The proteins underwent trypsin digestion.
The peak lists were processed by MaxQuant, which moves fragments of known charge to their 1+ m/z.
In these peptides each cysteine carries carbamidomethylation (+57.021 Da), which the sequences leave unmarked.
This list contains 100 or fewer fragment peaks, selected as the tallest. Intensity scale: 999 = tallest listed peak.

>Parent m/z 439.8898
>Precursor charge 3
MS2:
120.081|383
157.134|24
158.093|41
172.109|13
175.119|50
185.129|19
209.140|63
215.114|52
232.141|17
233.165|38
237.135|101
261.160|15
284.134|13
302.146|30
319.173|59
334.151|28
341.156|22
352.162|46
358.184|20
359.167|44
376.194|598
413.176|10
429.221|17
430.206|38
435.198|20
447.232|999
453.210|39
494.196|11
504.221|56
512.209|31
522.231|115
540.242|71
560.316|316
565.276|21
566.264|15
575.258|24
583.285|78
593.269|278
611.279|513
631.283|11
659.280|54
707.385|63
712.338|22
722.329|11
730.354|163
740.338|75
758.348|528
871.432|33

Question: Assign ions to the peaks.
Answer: y1 at 175.119 | y2 at 232.141 | y3 at 319.173 | y4 at 376.194 | y5 at 447.232 | y6 at 560.316 | y7 at 707.385 | b2 at 237.135 | b3 at 352.162 | b4 at 453.210 | b5 at 540.242 | b6 at 611.279 | b7 at 758.348 | b8 at 871.432 | y1-NH3 at 158.093 | y2-NH3 at 215.114 | y3-NH3 at 302.146 | y4-H2O at 358.184 | y4-NH3 at 359.167 | y5-H2O at 429.221 | y5-NH3 at 430.206 | b3-H2O at 334.151 | b4-H2O at 435.198 | b5-H2O at 522.231 | b6-H2O at 593.269 | b7-H2O at 740.338 | a2 at 209.140 | a6 at 583.285 | a7 at 730.354 | int LA-CO at 157.134 | int LA at 185.129 | int FL-CO at 233.165 | int FL at 261.160 | immonium F at 120.081

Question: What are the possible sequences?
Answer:
#1 HVDTSAFLAGSGR - 99%

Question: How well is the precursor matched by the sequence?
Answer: The expected m/z is 439.8897, making the error +0.2 ppm.